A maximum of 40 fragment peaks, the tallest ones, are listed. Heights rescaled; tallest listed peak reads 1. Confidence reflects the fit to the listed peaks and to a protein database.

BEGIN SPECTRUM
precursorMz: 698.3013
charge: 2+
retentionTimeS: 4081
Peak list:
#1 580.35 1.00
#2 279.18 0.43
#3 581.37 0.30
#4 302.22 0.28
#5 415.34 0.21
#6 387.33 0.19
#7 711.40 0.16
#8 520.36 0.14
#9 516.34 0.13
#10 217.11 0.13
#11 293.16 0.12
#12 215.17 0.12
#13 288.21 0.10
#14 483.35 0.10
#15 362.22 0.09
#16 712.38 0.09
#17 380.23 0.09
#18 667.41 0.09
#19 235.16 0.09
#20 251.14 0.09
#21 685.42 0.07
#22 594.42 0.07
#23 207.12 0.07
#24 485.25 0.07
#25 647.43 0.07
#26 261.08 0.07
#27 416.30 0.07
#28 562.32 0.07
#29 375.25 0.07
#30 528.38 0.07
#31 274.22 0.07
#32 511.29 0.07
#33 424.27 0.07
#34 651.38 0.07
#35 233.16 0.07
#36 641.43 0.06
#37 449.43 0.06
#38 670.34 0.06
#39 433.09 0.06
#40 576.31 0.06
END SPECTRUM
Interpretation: FSASYEMPGFLM(+15.99)
ID confidence: medium
Measured neutral mass: 1394.588 Da
Peak assignments: 279.18 y2, 483.35 y4, 580.35 y5, 711.40 y6, 235.16 b2, 685.42 b6, 562.32 y5-18, 217.11 b2-18, 288.21 b3-18, 375.25 b4-18, 667.41 b6-18, 207.12 a2, 528.38 a5, 581.37 y5+i, 712.38 y6+i

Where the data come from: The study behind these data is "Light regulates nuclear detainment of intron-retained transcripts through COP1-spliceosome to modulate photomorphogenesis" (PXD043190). Sample: Arabidopsis thaliana. Conditions of this sample: genotype: DCS4 overexpression (Flag tag); treatment: immunoprecipitation bait DCS4 (Flag tag). For digestion, trypsin was used. Instrument = Orbitrap Fusion; fragmentation = HCD. Fragment masses are of low resolution, good to about 0.5 m/z.